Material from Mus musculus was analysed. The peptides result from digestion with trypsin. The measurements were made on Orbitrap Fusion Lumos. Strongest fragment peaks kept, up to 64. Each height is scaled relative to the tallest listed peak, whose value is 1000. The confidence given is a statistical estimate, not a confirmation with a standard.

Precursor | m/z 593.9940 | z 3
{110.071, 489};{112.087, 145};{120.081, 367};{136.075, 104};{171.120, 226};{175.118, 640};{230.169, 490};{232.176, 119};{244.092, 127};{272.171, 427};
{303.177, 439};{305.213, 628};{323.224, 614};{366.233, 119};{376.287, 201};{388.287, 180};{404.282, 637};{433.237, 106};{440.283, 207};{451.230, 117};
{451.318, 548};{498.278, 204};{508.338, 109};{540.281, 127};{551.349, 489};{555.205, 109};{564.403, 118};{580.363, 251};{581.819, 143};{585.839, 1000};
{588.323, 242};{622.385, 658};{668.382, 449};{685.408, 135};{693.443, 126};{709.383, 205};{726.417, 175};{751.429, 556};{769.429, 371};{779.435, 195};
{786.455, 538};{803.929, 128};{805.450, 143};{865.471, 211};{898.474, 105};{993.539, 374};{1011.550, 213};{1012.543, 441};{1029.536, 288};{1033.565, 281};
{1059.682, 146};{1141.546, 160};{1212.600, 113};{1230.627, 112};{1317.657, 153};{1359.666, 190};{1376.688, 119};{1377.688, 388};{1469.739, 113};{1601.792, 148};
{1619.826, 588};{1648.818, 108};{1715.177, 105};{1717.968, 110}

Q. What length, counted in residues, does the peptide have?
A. The peptide has 13 residues.

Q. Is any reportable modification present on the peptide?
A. Modified: yes (a TMTpro tag on the N-terminus).

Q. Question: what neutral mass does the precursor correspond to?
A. By the relation M = (m/z − 1.00728) × 3, M is 1778.960 Da.

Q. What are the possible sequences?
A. (+304.21)-VFAENETGLSRPR
Confidence in the match: confident, 99%

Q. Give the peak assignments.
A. 175.118 is y1 | 272.171 is y2 | 685.408 is y6 | 786.455 is y7 | 1029.536 is y9 | 1376.688 is y12 | 404.282 is b1 | 551.349 is b2 | 622.385 is b3 | 751.429 is b4 | 865.471 is b5 | 498.278 is y4-NH3 | 668.382 is y6-NH3 | 769.429 is y7-NH3 | 898.474 is y8-NH3 | 1141.546 is y10-NH3 | 1212.600 is y11-NH3 | 1359.666 is y12-NH3 | 376.287 is a1 | 244.092 is int. EN | 112.087 is immonium R-NH3 | 120.081 is immonium F | 305.213 is intact tag

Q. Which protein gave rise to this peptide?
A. Titin (Ttn, A2ASS6), residues 32294 to 32306.

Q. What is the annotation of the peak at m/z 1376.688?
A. Identity of m/z 1376.688: y12 - the last 12 residues (FAENETGLSRPR), charge 1+.